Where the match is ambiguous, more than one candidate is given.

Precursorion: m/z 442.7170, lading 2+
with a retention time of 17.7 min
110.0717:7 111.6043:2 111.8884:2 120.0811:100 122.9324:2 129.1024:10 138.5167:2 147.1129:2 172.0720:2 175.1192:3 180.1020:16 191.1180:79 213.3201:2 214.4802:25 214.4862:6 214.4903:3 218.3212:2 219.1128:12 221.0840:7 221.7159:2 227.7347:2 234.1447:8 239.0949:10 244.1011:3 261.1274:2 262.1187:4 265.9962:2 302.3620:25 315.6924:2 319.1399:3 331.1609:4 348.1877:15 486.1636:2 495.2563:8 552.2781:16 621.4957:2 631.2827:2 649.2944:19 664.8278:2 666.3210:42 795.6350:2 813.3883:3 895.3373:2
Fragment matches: 147.1129 = y1; 234.1447 = y2; 348.1877 = y3; 495.2563 = y4; 552.2781 = y5; 666.3210 = y6; 813.3883 = y7; 219.1128 = b2; 129.1024 = y1-H2O; 331.1609 = y3-NH3; 649.2944 = y6-NH3; 191.1180 = a2; 172.0720 = int. NG; 262.1187 = int. FN; 319.1399 = int. FNG; 120.0811 = Imm-F
Hits:
1. AFNGFNSK (99%)
Modifications: none
Molecular formula: C40H57N11O12
Calculated mass: 883.4188 Da
Intensity explained: 71%
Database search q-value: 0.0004
Neutral mass: 883.419 Da
Specificity: one end was not made by the enzyme

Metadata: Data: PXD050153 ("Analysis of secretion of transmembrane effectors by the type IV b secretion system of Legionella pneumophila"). The sample material stems from Legionella pneumophila. Digestion enzyme: trypsin. The fragmentation method was HCD, and the measurements were made on Q Exactive.